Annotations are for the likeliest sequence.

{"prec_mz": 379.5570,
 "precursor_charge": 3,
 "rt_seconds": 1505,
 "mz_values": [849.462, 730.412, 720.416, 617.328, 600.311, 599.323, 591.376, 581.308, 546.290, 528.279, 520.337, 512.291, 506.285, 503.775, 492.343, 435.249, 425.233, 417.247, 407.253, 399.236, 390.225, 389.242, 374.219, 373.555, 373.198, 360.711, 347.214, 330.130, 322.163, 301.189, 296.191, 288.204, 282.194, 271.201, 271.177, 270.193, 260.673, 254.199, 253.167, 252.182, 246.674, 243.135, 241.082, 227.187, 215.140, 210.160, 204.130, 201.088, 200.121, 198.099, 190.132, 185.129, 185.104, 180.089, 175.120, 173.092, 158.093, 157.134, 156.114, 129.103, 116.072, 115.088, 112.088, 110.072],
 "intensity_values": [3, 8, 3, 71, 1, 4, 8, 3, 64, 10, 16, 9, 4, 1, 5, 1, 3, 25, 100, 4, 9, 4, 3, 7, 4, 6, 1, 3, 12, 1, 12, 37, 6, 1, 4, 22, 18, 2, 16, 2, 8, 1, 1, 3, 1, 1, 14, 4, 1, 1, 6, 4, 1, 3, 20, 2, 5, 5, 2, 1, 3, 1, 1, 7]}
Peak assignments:
* 175.12 = y(1) +R
* 288.20 = y(2) +L
* 417.25 = y(3) +E
* 546.29 = y(4) +E
* 617.33 = y(5) +A
* 730.41 = y(6) +L
* 512.29 = y(8)^2+ +RH
* 270.19 = b(2) +LR
* 407.25 = b(3) +H
* 204.13 = b(3)^2+
* 520.34 = b(4) +L
* 260.67 = b(4)^2+
* 591.38 = b(5) +A
* 296.19 = b(5)^2+
* 720.42 = b(6) +E
* 360.71 = b(6)^2+
* 849.46 = b(7) +E
* 425.23 = b(7)^2+
* 158.09 = y(1)-17
* 271.18 = y(2)-17
* 399.24 = y(3)-18
* 200.12 = y(3)-18^2+
* 528.28 = y(4)-18
* 599.32 = y(5)-18
* 503.78 = y(8)-17^2+
* 252.18 = b(2)-18
* 253.17 = b(2)-17
* 389.24 = b(3)-18
* 390.23 = b(3)-17
* 492.34 = a(4)
* 373.56 = prec-18^3+
* 157.13 = internal-LA-28
* 173.09 = internal-AE-28
* 185.13 = internal-LA
* 201.09 = internal-AE
* 215.14 = internal-EL-28
* 243.14 = internal-EL
* 330.13 = internal-AEE
* 110.07 = immonium H
* 112.09 = immonium R-17
Top candidate: LRHLAEELR
Est. probability: 99%
Other candidates: none
Modifications: none
Elemental formula: C49H85N17O14
Precursor mass error: +2.6 ppm
Share of listed intensity explained: 88%
Organism: Homo sapiens
Precursor neutral mass: 1135.649 Da
Order taken from the database: none

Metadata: Sample organism: Homo sapiens. MS2 fragmentation method: HCD.